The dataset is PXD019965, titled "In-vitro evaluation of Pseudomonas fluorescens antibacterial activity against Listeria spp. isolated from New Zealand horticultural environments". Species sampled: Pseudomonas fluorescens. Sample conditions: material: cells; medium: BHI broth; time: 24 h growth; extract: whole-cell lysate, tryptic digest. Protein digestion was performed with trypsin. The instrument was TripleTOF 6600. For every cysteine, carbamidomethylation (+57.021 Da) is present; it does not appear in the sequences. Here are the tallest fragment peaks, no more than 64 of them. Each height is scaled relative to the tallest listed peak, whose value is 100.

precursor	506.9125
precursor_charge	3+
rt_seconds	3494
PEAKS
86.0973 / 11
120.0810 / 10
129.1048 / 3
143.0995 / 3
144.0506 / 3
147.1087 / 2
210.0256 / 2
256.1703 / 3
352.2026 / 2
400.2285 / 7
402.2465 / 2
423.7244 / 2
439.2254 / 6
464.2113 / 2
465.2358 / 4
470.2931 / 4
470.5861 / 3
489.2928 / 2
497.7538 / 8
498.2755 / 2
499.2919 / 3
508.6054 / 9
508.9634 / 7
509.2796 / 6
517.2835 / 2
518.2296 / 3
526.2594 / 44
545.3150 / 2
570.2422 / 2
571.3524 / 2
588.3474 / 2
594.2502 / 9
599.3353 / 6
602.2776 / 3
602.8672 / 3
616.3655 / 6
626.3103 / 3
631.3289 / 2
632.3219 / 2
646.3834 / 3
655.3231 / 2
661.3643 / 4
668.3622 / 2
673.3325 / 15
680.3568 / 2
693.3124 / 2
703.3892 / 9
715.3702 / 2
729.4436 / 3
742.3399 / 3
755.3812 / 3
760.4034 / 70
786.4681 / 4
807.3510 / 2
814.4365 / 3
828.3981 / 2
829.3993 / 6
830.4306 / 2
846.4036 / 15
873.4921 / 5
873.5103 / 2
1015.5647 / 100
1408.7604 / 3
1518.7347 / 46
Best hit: KLLDECSFSYTR [high]
Mods: only the fixed ones
Formula: C66H103N17O22S
Theoretical neutral mass: 1517.7184 Da
Mass error: -1.8 ppm
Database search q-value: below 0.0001
Residues whose order the peaks leave open: L2-D4, C6-S7, Y10-R12
Peaks accounted for:
m/z 526.2594: y4
m/z 673.3325: y5
m/z 846.4036: b7
m/z 86.0973: imm(L/I)
m/z 120.0810: imm(F)
m/z 599.3353: b5
m/z 439.2254: y3
m/z 470.2931: b4
m/z 742.3399: b6-NH3
m/z 828.3981: b7-H2O
m/z 655.3231: y5-H2O
m/z 464.2113: y11+++